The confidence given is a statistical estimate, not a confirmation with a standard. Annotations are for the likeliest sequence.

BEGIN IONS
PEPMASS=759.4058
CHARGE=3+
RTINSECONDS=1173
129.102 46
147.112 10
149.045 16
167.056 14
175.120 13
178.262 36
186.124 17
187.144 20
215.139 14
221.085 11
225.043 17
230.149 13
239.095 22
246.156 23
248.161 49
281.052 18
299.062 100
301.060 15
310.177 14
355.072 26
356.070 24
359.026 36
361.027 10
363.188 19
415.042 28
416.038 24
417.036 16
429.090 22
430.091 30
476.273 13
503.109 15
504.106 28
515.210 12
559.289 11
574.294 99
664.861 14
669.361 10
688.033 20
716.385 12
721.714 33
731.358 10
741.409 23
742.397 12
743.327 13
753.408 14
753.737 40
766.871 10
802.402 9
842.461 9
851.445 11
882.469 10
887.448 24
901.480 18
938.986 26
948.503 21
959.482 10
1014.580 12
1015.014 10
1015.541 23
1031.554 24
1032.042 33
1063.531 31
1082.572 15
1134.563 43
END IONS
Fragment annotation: 129.102 -> y1-H2O | 147.112 -> y1 | 187.144 -> a2 | 215.139 -> b2 | 230.149 -> y2-H2O | 248.161 -> y2 | 363.188 -> y3 | 476.273 -> y4 | 664.861 -> b13^2+ | 688.033 -> y20^3+ | 721.714 -> y21^3+ | 753.408 -> prec-H2O^3+ | 753.737 -> prec-NH3^3+ | 851.445 -> b17^2+ | 938.986 -> y18^2+ | 948.503 -> y9 | 1031.554 -> y20^2+ | 1063.531 -> y10 | 1134.563 -> y11
Match: ITGKNQVTATKADGSTQVIDTK 99%
Molecular formula: C95H166N28O36 | Precursor mass error: -2.8 ppm | Backbone bonds with an ion: 11 of 21 | Neutral mass: 2275.196 Da | Order taken from the database: G3-K4, N5-K11, G14-Q17

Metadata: Source organism: Mus musculus. Recorded for this sample: material: kidney; time: adult; extract: 80S ribosome (monosome) proteins. Digestion was done with trypsin. For these measurements the instrument was Orbitrap Fusion Lumos and fragmentation was done by HCD.